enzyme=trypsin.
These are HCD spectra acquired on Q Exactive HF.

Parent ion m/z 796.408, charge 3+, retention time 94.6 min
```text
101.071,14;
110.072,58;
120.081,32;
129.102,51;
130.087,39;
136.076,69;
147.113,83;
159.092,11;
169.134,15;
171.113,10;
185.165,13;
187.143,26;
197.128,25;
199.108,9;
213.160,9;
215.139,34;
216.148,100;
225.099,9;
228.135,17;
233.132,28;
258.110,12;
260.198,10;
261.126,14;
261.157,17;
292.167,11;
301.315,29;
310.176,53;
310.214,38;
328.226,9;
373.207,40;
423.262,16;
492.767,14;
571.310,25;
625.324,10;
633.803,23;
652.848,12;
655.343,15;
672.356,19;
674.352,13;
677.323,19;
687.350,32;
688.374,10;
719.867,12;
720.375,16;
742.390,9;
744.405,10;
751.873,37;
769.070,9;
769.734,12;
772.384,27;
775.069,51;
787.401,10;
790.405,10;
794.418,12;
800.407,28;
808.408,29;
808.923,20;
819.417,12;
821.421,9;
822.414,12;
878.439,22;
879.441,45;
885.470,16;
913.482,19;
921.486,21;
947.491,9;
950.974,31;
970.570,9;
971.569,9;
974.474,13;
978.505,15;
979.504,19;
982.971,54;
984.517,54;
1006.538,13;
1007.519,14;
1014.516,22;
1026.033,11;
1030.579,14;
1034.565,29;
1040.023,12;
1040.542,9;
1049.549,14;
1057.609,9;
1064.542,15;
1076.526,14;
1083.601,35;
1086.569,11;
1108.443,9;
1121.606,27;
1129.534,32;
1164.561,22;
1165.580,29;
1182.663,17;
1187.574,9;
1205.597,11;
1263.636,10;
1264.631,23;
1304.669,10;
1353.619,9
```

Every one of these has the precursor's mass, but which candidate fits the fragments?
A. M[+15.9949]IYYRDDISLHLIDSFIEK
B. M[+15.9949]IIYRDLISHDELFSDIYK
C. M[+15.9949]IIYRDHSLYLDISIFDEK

Choice B, M[+15.9949]IIYRDLISHDELFSDIYK. Ion types: b and y; matched: 2 for A, 21 for B and 5 for C.

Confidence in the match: 90%
Explained peaks: 110.072 = immonium H, 120.081 = immonium F, 129.102 = y1-H2O, 130.087 = y1-NH3, 136.076 = immonium Y, 147.113 = y1, 197.128 = b2-CH4SO, 233.132 = a2, 261.126 = b2, 292.167 = y2-H2O, 310.176 = y2, 310.214 = b3-CH4SO, 423.262 = y3, 625.324 = y5, 633.803 = y10++, 677.323 = y11++, 687.350 = b11++, 744.405 = b6-CH4SO, 751.873 = b12++, 772.384 = y6, 775.069 = prec-CH4SO+++, 790.405 = y13++, 808.408 = b6, 885.470 = y7, 921.486 = b7, 970.570 = b8-CH4SO, 971.569 = b8-CH4SO 13C, 974.474 = b16-NH3++, 982.971 = b16++, 1007.519 = y16++, 1014.516 = y8, 1034.565 = b8, 1057.609 = b9-CH4SO, 1121.606 = b9, 1129.534 = y9, 1353.619 = y11